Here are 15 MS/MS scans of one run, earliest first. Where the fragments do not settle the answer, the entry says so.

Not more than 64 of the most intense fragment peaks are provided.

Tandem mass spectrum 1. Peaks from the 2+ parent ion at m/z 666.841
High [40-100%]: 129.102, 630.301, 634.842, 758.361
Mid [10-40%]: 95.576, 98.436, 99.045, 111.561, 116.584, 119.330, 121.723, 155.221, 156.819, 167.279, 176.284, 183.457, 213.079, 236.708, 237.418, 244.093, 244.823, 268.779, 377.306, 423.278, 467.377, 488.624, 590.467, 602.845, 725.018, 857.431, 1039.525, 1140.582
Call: KTVM[+15.9949]VQPNM[+15.9949]PR
How sure: 0.90
Also possible: n/a
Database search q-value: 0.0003
Precursor neutral mass: 1331.667 Da
Peak identities:
630.30  y5
758.36  y6
857.43  y7
1140.58  y10-CH4SO
634.84  parent-CH4SO^2

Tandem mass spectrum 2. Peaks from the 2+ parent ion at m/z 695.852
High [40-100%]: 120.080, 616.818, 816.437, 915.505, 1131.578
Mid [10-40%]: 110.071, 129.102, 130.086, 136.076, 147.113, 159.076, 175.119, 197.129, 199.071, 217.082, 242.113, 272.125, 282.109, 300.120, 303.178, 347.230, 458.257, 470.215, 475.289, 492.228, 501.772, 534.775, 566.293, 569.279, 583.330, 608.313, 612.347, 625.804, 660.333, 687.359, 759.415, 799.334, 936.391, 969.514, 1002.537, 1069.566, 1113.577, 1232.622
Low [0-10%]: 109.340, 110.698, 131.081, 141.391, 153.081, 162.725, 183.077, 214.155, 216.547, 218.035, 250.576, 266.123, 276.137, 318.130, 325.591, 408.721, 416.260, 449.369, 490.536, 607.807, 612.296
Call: ASTESVGFHQSLK
How sure: 0.99
Also possible: n/a
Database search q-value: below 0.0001
Precursor neutral mass: 1389.689 Da
Peak identities:
147.11  y1
347.23  y3
475.29  y4
612.35  y5
759.42  y6
816.44  y7
408.72  y7^2
915.51  y8
458.26  y8^2
1002.54  y9
501.77  y9^2
1131.58  y10
566.29  y10^2
1232.62  y11
616.82  y11^2
660.33  y12^2
159.08  b2
129.10  y1-H2O
130.09  y1-NH3
1113.58  y10-H2O
607.81  y11-H2O^2
242.11  b3-H2O
131.08  a2
199.07  internal-ES-H2O
217.08  internal-ES
266.12  internal-HQ
300.12  internal-STE-H2O
318.13  internal-STE
470.22  internal-GFHQ
110.07  imm(H)
120.08  imm(F)
608.31  y11-H2O^2 13C

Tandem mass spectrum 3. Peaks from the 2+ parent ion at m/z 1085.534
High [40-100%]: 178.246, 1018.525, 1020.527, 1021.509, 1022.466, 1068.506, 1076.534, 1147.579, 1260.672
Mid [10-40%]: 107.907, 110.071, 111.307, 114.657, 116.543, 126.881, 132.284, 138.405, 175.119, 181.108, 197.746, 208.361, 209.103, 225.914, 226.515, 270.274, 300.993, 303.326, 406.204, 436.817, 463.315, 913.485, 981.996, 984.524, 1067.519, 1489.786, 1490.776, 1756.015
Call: HAASAENTQLYAAHSVLSSGR
How sure: 0.90
Also possible: n/a
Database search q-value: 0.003
Precursor neutral mass: 2169.053 Da
Peak identities:
175.12  y1
406.20  y4
913.49  y9
984.52  y10
1147.58  y11
1260.67  y12
1489.79  y14
209.10  b2
181.11  a2
1076.53  parent-H2O^2
110.07  imm(H)

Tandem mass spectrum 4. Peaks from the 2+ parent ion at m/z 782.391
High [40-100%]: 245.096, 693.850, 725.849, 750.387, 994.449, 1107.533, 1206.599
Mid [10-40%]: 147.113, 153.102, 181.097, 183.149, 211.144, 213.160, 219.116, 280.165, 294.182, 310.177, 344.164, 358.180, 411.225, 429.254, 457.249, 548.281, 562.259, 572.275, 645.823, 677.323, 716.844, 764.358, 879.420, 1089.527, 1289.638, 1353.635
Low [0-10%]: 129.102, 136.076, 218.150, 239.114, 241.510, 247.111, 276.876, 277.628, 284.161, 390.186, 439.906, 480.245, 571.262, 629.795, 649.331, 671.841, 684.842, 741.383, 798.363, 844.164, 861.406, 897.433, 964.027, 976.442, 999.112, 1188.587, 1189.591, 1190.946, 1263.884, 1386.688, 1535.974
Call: IPM[+15.9949]VLDETTHTYK
How sure: 0.99
Also possible: n/a
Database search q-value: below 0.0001
Precursor neutral mass: 1562.767 Da
Peak identities:
147.11  y1
310.18  y2
411.23  y3
548.28  y4
649.33  y5
879.42  y7
994.45  y8
1107.53  y9
1206.60  y10
1353.64  y11
677.32  y11^2
725.85  y12^2
211.14  b2
358.18  b3
457.25  b4
129.10  y1-H2O
861.41  y7-H2O
976.44  y8-H2O
1089.53  y9-H2O
1188.59  y10-H2O
1289.64  y11-CH4SO
1386.69  y12-CH4SO
693.85  y12-CH4SO^2
716.84  y12-H2O^2
294.18  b3-CH4SO
897.43  b8-H2O
183.15  a2
429.25  a4
750.39  parent-CH4SO^2
213.16  internal-VL
219.12  internal-M[+15.9949]V-CO
239.11  internal-TH
245.10  internal-PM[+15.9949]
247.11  internal-M[+15.9949]V
344.16  internal-PM[+15.9949]V
572.28  internal-PM[+15.9949]VLD
136.08  imm(Y)
1189.59  y10-H2O 13C

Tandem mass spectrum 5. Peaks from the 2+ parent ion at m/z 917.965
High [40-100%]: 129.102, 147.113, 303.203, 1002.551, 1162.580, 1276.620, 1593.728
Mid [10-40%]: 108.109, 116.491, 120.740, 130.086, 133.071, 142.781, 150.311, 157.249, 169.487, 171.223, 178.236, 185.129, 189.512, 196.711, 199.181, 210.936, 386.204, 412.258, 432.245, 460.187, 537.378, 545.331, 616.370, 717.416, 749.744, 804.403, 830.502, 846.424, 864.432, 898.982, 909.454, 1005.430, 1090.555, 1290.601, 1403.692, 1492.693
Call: KITSENC[+57.0215]GDLTAIEGVK
How sure: 0.99
Also possible: n/a
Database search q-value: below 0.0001
Precursor neutral mass: 1833.915 Da
Peak identities:
147.11  y1
303.20  y3
432.25  y4
545.33  y5
616.37  y6
717.42  y7
830.50  y8
1002.55  y10
1162.58  y11
1276.62  y12
1492.69  y14
1593.73  y15
1005.43  b9
1290.60  b12
1403.69  b13
129.10  y1-H2O
130.09  y1-NH3
412.26  b4-H2O
909.45  parent-NH3^2
185.13  internal-AI

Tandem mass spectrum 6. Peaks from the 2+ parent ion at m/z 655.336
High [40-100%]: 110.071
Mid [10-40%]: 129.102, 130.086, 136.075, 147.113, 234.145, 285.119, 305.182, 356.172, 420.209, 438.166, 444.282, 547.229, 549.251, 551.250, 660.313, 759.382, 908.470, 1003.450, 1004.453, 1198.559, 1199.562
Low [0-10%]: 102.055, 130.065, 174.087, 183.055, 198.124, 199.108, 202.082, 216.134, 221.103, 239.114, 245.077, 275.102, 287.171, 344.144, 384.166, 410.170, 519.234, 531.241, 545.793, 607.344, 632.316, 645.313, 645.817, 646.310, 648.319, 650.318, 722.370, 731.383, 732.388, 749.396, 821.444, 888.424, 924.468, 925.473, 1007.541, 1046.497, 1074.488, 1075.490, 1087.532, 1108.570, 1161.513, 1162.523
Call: NSTVSVDYPISK
How sure: 0.99
Also possible: n/a
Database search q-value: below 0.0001
Source protein: Nuclease (CLI71_05140, A0A2A6EFN1)
Organism: Prevotella intermedia
Precursor neutral mass: 1308.657 Da
Peak identities:
147.11  y1
234.15  y2
444.28  y4
607.34  y5
722.37  y6
821.44  y7
908.47  y8
1007.54  y9
202.08  b2
129.10  y1-H2O
130.09  y1-NH3
216.13  y2-H2O
545.79  y10-H2O^2
285.12  b3-H2O
174.09  a2
136.08  imm(Y)

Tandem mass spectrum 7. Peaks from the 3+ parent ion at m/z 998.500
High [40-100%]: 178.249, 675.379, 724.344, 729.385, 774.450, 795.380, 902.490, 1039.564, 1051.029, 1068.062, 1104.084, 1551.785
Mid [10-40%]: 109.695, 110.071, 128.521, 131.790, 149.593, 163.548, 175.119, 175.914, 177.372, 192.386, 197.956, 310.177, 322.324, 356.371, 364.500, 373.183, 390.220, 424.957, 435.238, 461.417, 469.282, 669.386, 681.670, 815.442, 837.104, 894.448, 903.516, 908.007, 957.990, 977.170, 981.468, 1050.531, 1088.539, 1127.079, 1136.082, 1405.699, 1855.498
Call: ASMPTHVAVGGALSVDM[+15.9949]ADKHQVGAALSTR
How sure: 0.90
Also possible: n/a
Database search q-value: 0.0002
Precursor neutral mass: 2992.478 Da
Peak identities:
175.12  y1
675.38  y7
774.45  y8
1039.56  y10
957.99  y18^2
1050.53  y21^2
724.34  b7
795.38  b8
894.45  b9
1551.79  y15-CH4SO
1127.08  y23-NH3^2
977.17  parent-CH4SO^3
435.24  internal-PTHV
110.07  imm(H)
1051.03  y21^2 13C

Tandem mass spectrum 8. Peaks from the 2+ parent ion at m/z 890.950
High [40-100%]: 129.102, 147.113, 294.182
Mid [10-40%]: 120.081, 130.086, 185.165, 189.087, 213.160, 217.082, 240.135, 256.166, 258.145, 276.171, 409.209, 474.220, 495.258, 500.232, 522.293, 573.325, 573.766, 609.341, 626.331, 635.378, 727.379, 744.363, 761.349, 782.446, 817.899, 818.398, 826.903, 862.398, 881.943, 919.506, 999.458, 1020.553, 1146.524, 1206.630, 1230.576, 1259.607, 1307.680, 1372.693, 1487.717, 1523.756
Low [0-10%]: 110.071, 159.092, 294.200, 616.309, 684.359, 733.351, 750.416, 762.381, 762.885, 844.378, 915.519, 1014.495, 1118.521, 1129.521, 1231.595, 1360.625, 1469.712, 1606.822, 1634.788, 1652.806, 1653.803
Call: KETDTWTHFLLDFK
How sure: 0.99
Also possible: n/a
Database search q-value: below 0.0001
Precursor neutral mass: 1779.885 Da
Peak identities:
147.11  y1
294.18  y2
409.21  y3
522.29  y4
635.38  y5
782.45  y6
919.51  y7
1020.55  y8
1206.63  y9
1307.68  y10
1523.76  y12
762.38  y12^2
1652.81  y13
826.90  y13^2
258.15  b2
474.22  b4
761.35  b6
862.40  b7
999.46  b8
500.23  b8^2
1146.52  b9
573.77  b9^2
1259.61  b10
1372.69  b11
1487.72  b12
744.36  b12^2
1634.79  b13
817.90  b13^2
129.10  y1-H2O
130.09  y1-NH3
276.17  y2-H2O
240.14  b2-H2O
844.38  b7-H2O
1469.71  b12-H2O
733.35  a6
1118.52  a9
881.94  parent-H2O^2
189.09  internal-TD-CO
217.08  internal-TD
110.07  imm(H)
120.08  imm(F)
159.09  imm(W)
762.89  y12^2 13C
818.40  b13^2 13C
1653.80  y13 13C

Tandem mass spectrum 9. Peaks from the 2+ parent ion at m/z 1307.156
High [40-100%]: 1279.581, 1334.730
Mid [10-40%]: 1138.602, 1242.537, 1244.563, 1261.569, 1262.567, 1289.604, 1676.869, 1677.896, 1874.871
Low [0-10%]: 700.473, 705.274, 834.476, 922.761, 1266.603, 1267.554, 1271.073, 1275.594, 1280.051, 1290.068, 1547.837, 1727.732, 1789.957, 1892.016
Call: TDNGYTATIENVPVGSYSVVAVGTAK
How sure: 0.60
Also possible: anything else 0.40
Precursor neutral mass: 2612.297 Da
Peak identities:
1138.60  y12
1334.73  y14
1547.84  y16
1676.87  y17
1789.96  y18
1279.58  b12
705.27  b7-H2O
1261.57  b12-H2O
1262.57  b12-NH3

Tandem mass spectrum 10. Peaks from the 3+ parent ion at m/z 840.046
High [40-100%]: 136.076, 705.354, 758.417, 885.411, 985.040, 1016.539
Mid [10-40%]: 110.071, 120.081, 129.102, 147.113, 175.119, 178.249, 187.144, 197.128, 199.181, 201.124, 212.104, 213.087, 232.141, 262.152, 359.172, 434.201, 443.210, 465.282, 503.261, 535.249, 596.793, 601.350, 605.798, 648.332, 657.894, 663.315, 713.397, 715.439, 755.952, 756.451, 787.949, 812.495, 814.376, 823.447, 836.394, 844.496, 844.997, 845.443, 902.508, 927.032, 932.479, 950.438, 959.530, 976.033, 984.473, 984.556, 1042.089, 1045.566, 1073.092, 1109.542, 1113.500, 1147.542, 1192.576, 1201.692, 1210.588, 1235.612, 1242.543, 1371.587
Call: GFHTELEAVYEEYNMGLTSDGR
How sure: 0.99
Also possible: n/a
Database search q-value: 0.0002
Precursor neutral mass: 2517.116 Da
Peak identities:
175.12  y1
232.14  y2
434.20  y4
535.25  y5
648.33  y6
705.35  y7
836.39  y8
950.44  y9
1113.50  y10
1242.54  y11
1371.59  y12
814.38  b7
885.41  b8
984.47  b9
1147.54  b10
110.07  imm(H)
120.08  imm(F)
136.08  imm(Y)

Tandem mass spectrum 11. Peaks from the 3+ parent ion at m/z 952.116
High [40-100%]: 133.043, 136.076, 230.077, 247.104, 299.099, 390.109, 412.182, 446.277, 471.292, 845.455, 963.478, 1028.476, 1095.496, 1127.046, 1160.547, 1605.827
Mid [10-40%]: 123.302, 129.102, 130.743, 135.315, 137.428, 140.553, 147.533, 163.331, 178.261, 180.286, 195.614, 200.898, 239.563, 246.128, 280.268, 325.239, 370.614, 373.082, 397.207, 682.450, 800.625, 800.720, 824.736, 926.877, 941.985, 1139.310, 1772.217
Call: DNC[+57.0215]LVDQEFQFAEGDKINVADWLK
How sure: 0.90
Also possible: n/a
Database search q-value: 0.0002
Source protein: Elongation factor Ts (tsf, A0A2A6EEM9)
Organism: Prevotella intermedia
Precursor neutral mass: 2853.326 Da
Peak identities:
446.28  y3
845.46  y7
1605.83  y14
1127.05  y19^2
230.08  b2
390.11  b3
129.10  y1-H2O
373.08  b3-NH3
133.04  imm(C(cam))

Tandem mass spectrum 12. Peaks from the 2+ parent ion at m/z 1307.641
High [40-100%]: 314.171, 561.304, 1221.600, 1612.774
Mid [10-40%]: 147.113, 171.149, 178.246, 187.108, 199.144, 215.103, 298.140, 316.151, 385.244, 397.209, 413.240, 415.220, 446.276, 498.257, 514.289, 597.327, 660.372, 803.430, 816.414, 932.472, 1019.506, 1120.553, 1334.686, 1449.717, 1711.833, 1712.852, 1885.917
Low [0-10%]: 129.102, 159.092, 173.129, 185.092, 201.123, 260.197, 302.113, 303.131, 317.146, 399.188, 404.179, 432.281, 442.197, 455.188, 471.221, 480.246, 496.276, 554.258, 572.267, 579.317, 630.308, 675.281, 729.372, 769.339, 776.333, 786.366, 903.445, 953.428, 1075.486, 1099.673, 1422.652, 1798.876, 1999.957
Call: VVDVTTNSSLYDITTSEEVDWLK
How sure: 0.98
Also possible: n/a
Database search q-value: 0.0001
Source protein: BACON domain-containing protein (CTM62_07705, A0A2D3L7U5)
Organism: Prevotella intermedia
Precursor neutral mass: 2613.267 Da
Peak identities:
147.11  y1
260.20  y2
446.28  y3
561.30  y4
660.37  y5
1711.83  y14
1798.88  y15
1885.92  y16
1999.96  y17
199.14  b2
314.17  b3
413.24  b4
514.29  b5
729.37  b7
816.41  b8
903.45  b9
129.10  y1-H2O
496.28  b5-H2O
597.33  b6-H2O
171.15  a2
385.24  a4
298.14  internal-DVT-H2O
303.13  internal-TNS
316.15  internal-DVT
317.15  internal-TTN
404.18  internal-TTNS
415.22  internal-VDVT
159.09  imm(W)

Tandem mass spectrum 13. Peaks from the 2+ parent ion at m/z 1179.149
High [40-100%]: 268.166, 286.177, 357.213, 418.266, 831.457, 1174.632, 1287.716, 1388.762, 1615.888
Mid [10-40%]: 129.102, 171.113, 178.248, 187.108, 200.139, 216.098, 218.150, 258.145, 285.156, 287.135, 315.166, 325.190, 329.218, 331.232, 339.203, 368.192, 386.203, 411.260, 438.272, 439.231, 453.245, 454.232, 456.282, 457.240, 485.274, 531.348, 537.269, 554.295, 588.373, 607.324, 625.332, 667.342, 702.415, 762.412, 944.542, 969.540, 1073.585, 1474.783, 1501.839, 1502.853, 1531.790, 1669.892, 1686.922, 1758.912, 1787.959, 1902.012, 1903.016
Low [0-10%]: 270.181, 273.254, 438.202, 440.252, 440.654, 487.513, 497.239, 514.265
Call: VSVAVNTANLTITEIENGISLAK
How sure: 0.99
Also possible: n/a
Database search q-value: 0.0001
Precursor neutral mass: 2356.283 Da
Peak identities:
218.15  y2
331.23  y3
418.27  y4
531.35  y5
588.37  y6
702.42  y7
831.46  y8
944.54  y9
1073.59  y10
1174.63  y11
1287.72  y12
1388.76  y13
1501.84  y14
1615.89  y15
1686.92  y16
1787.96  y17
1902.01  y18
187.11  b2
286.18  b3
357.21  b4
456.28  b5
969.54  b10
129.10  y1-H2O
200.14  y2-H2O
1669.89  y16-NH3
268.17  b3-H2O
339.20  b4-H2O
438.27  b5-H2O
329.22  a4
171.11  internal-VA
216.10  internal-NT
258.15  internal-SVA
270.18  internal-VAV
285.16  internal-AVN
287.14  internal-NTA
315.17  internal-VNT
386.20  internal-AVNT
1502.85  y14 13C
1903.02  y18 13C

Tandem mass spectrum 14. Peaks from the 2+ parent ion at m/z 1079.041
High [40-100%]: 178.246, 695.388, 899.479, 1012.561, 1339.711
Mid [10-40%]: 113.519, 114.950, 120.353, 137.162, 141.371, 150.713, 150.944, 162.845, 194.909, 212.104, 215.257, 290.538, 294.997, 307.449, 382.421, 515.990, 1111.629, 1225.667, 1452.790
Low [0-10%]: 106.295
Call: SDYPNQINNVIGFPYIFR
How sure: 0.90
Also possible: n/a
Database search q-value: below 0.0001
Precursor neutral mass: 2156.067 Da
Peak identities:
695.39  y5
899.48  y7
1012.56  y8
1111.63  y9
1225.67  y10
1339.71  y11
1452.79  y12
212.10  internal-PN

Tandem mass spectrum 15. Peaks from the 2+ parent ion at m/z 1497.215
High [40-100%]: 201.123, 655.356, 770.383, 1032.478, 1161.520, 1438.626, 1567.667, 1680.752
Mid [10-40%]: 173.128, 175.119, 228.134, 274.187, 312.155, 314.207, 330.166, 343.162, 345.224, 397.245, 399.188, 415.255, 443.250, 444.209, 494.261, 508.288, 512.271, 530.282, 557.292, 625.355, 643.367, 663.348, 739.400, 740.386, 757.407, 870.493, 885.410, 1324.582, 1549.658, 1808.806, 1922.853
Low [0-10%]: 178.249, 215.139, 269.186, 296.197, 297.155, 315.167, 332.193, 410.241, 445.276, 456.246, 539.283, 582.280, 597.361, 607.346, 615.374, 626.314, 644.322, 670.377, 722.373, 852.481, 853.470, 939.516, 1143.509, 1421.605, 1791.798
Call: SLLTDINLSNNQLENYEFDDFYAVR
How sure: 0.99
Also possible: n/a
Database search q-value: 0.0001
Precursor neutral mass: 2992.415 Da
Peak identities:
175.12  y1
274.19  y2
345.22  y3
508.29  y4
655.36  y5
770.38  y6
885.41  y7
1032.48  y8
1161.52  y9
1324.58  y10
1438.63  y11
1567.67  y12
1680.75  y13
1808.81  y14
1922.85  y15
201.12  b2
314.21  b3
415.26  b4
530.28  b5
643.37  b6
757.41  b7
870.49  b8
1143.51  y9-H2O
1421.61  y11-NH3
1549.66  y12-H2O
1791.80  y14-NH3
296.20  b3-H2O
397.25  b4-H2O
512.27  b5-H2O
625.36  b6-H2O
739.40  b7-H2O
740.39  b7-NH3
852.48  b8-H2O
853.47  b8-NH3
939.52  b9-H2O
173.13  a2
615.37  a6
215.14  internal-LT
228.13  internal-IN
297.16  internal-NLS-H2O
312.16  internal-LTD-H2O
315.17  internal-NLS
330.17  internal-LTD
343.16  internal-DIN
443.25  internal-LLTD
444.21  internal-TDIN
456.25  internal-DINL

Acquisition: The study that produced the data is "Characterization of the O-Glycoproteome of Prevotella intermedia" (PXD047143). Taxon: Prevotella intermedia ATCC 25611 = DSM 20706. The sample: strain: ATCC 25611. Proteins were cut into peptides with trypsin. The data come from Orbitrap Fusion Lumos.